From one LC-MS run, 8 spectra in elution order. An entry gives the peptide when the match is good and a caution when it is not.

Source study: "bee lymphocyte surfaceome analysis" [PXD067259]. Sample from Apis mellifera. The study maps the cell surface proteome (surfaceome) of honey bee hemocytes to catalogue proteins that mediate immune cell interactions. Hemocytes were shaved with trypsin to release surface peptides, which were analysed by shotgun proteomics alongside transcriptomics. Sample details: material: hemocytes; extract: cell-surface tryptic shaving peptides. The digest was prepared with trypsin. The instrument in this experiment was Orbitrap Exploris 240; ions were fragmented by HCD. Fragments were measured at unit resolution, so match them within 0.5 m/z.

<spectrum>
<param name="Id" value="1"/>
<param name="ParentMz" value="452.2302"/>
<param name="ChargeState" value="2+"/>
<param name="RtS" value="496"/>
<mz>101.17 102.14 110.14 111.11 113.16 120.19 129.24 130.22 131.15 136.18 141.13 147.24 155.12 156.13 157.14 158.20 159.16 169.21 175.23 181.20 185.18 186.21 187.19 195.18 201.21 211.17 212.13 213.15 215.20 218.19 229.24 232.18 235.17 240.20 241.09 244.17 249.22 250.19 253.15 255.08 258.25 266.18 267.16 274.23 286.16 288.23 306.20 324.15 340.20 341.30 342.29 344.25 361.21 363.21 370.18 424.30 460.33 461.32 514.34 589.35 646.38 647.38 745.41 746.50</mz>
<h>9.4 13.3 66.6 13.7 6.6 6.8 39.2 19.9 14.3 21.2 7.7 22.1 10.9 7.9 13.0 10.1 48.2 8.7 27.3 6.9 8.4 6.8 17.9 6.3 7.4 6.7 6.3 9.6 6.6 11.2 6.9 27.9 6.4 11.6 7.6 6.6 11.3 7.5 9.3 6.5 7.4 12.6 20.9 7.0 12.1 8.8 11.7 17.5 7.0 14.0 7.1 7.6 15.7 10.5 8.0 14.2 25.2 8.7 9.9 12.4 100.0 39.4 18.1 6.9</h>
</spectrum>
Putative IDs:
* ASVGEVEGR | 99%
Fragment annotation:
175.23  y1
232.18  y2
361.21  y3
460.33  y4
589.35  y5
646.38  y6
745.41  y7
159.16  b2
258.25  b3
157.14  y1-18
215.20  y2-17
344.25  y3-17
141.13  b2-18
240.20  b3-18
461.32  y4 13C
647.38  y6 13C
746.50  y7 13C

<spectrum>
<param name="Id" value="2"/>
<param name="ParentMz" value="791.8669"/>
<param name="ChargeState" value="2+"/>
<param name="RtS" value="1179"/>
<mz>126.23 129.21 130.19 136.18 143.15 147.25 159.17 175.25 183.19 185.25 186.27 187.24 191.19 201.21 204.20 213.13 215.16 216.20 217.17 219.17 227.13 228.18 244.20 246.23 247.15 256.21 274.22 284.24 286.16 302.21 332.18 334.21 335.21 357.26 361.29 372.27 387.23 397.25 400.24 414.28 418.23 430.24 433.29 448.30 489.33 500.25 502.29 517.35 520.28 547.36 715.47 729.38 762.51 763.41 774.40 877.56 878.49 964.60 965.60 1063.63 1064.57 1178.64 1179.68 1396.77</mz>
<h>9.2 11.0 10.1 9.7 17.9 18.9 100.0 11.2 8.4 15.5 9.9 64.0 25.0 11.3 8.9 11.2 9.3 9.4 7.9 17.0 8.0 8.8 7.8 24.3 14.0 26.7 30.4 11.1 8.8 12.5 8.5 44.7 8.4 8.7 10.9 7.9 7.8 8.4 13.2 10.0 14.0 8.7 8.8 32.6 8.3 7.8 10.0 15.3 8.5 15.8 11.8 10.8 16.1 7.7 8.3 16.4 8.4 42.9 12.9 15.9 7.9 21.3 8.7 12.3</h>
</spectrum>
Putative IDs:
* SVSMDVSDSQVSDVK | 99%
Fragment annotation:
147.25  y1
361.29  y3
448.30  y4
547.36  y5
762.51  y7
877.56  y8
964.60  y9
1063.63  y10
1178.64  y11
1396.77  y13
187.24  b2
274.22  b3
520.28  b5
129.21  y1-18
228.18  y2-18
256.21  b3-18
387.23  b4-18
502.29  b5-18
159.17  a2
246.23  y2 or a3
430.24  y4-18 or y8-18^2
763.41  y7 13C
878.49  y8 13C
965.60  y9 13C
1064.57  y10 13C
1179.68  y11 13C

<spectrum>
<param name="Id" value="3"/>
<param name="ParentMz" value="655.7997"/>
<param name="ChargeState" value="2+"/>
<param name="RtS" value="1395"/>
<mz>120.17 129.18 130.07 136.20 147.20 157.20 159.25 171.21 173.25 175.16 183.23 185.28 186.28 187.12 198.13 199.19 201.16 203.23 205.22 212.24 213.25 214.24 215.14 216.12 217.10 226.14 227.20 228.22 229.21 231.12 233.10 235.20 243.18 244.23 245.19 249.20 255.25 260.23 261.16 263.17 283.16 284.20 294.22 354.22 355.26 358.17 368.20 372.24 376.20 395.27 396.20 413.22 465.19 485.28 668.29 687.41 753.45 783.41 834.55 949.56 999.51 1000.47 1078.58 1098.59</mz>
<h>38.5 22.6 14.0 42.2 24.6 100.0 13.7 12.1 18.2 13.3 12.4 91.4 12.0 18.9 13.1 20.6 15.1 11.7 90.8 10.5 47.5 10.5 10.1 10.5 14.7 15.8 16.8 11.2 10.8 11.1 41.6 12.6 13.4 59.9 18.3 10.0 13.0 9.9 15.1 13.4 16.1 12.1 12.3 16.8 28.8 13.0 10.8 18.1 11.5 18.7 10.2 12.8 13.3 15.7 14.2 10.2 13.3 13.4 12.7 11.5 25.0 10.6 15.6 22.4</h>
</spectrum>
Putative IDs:
* TMEDFSDIQPK | 99%
Fragment annotation:
147.20  y1
244.23  y2
372.24  y3
485.28  y4
687.41  y6
834.55  y7
949.56  y8
1078.58  y9
233.10  b2
129.18  y1-18
226.14  y2-18
227.20  y2-17
354.22  y3-18
355.26  y3-17
205.22  a2
120.17  Imm-F

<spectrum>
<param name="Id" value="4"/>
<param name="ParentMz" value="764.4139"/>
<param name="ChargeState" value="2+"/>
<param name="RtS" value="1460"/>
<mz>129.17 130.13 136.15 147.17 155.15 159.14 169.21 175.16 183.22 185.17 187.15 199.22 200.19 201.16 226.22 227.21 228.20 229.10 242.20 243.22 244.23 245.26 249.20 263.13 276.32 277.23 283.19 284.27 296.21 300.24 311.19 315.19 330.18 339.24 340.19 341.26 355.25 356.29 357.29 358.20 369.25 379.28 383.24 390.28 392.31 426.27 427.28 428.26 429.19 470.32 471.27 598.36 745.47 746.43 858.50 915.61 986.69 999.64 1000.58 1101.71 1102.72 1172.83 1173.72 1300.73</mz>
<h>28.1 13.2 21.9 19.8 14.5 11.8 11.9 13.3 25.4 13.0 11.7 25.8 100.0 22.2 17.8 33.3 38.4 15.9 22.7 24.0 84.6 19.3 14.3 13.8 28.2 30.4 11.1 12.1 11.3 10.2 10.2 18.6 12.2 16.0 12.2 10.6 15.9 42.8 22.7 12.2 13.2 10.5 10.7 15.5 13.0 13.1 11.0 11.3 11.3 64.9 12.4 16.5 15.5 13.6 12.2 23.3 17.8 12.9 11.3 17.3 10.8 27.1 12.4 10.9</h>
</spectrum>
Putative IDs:
* NLQADAGIFKPEPK | 99%
Fragment annotation:
147.17  y1
244.23  y2
470.32  y4
598.36  y5
745.47  y6
858.50  y7
915.61  y8
986.69  y9
1101.71  y10
1172.83  y11
1300.73  y12
228.20  b2
356.29  b3
427.28  b4
129.17  y1-18
226.22  y2-18
227.21  y2-17
355.25  y3-18
339.24  b3-17
200.19  a2
471.27  y4 13C
1102.72  y10 13C
1173.72  y11 13C

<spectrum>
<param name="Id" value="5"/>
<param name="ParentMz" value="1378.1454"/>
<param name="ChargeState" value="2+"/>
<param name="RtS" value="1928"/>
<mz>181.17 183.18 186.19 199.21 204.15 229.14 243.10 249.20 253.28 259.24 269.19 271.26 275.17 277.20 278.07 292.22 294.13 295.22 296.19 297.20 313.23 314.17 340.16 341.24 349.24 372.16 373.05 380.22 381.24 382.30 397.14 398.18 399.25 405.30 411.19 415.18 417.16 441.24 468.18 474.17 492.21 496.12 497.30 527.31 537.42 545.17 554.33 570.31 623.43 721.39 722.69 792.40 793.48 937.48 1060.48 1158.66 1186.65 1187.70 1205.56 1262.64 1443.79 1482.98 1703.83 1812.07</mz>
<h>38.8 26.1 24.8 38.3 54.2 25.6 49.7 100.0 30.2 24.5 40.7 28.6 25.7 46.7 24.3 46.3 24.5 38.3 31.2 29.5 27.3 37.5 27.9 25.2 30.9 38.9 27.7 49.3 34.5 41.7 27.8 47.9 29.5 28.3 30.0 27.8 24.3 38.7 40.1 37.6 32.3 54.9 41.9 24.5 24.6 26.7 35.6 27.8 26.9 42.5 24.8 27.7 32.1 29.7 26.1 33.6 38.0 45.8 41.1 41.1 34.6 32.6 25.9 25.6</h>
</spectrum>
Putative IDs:
* LYQGGATPGGFHPGAAGGGGGAGGPTIEEVD at M+1 | 30%
* ASHDGPQETEEEFNKQYVTYLNR | 25%
Fragment annotation for the first candidate:
1158.66  y13
277.20  b2
405.30  b3
1186.65  b12
259.24  b2-18
249.20  a2

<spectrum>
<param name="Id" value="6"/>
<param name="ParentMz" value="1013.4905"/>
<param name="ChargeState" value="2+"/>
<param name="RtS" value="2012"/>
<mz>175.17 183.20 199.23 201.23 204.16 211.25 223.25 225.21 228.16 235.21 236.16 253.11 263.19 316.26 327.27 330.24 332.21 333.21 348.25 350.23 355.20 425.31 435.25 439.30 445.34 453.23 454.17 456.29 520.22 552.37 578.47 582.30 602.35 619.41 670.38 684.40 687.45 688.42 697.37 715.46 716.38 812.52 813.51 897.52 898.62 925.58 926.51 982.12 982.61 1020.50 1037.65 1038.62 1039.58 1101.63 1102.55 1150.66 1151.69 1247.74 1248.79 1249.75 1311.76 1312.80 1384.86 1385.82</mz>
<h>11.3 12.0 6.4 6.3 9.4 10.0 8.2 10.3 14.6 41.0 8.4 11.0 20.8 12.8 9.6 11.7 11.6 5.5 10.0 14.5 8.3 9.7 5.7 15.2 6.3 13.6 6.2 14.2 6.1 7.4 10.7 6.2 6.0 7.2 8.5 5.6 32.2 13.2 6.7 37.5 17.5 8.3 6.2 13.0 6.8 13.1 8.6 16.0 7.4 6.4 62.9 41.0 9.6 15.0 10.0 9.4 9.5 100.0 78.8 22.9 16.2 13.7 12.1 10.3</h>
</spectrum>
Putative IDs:
* YVSLDHPIPTGYYPTM[Oxidation]R | 99%
Fragment annotation:
175.17  y1
520.22  y4
1101.63  y9
1311.76  y11
263.19  b2
350.23  b3
578.47  b5
715.46  b6
812.52  b7
925.58  b8
332.21  b3-18
445.34  b4-18
697.37  b6-18
235.21  a2
435.25  a4
687.45  a6
716.38  b6 13C
926.51  b8 13C
1102.55  y9 13C
1312.80  y11 13C

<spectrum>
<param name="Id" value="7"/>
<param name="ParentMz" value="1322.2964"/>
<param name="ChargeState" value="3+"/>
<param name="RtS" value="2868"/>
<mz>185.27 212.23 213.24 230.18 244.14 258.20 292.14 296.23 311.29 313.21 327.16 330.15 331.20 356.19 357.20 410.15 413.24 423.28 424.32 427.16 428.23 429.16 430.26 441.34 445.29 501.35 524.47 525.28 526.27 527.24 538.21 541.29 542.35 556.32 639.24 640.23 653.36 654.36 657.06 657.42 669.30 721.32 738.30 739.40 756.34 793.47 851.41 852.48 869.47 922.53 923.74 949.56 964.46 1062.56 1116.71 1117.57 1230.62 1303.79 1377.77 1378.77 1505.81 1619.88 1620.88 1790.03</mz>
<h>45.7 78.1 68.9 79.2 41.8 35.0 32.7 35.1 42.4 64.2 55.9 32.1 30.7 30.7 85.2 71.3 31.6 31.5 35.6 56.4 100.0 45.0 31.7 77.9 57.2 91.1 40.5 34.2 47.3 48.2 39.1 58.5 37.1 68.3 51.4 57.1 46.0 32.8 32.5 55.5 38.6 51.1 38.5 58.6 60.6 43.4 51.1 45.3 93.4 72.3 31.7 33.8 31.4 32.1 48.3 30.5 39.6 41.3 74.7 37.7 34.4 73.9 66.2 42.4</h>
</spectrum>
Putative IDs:
* DPNTQTVLISYETQEQAQQAVNQFNGHEYEGSPLK at M+1 | 98%
Fragment annotation:
357.20  y3
501.35  y5
793.47  y7
922.53  y8
1116.71  y10
1230.62  y11
1377.77  y12
1505.81  y13
1619.88  y14
1790.03  y16
327.16  b3
428.23  b4
556.32  b5
657.42  b6
756.34  b7
869.47  b8
1117.57  y10 13C
1378.77  y12 13C
1620.88  y14 13C

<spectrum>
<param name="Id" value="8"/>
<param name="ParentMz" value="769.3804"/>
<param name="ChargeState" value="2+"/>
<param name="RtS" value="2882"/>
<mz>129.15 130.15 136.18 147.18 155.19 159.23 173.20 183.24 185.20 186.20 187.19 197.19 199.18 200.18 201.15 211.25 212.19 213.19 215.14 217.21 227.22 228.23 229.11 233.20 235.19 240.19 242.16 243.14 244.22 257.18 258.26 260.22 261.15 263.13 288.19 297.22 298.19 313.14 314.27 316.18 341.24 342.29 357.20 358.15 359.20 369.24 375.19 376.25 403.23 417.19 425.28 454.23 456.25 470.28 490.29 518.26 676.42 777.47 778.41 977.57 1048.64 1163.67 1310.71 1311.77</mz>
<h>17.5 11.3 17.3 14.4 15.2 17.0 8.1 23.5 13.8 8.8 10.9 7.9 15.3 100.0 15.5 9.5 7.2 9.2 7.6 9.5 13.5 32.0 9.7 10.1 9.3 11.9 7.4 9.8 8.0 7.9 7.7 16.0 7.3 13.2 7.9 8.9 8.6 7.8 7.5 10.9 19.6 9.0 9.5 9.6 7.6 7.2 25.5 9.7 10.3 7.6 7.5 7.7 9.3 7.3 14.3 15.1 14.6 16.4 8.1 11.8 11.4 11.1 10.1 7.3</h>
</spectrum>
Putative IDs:
* NLFDASLTWDDIK | 99%
Fragment annotation:
147.18  y1
260.22  y2
676.42  y5
777.47  y6
977.57  y8
1048.64  y9
1163.67  y10
1310.71  y11
228.23  b2
129.15  y1-18
242.16  y2-18
211.25  b2-17
200.18  a2
357.20  b3-18 or y3-18
375.19  b3 or y3
490.29  y4 or b4
159.23  Imm-W
778.41  y6 13C
1311.77  y11 13C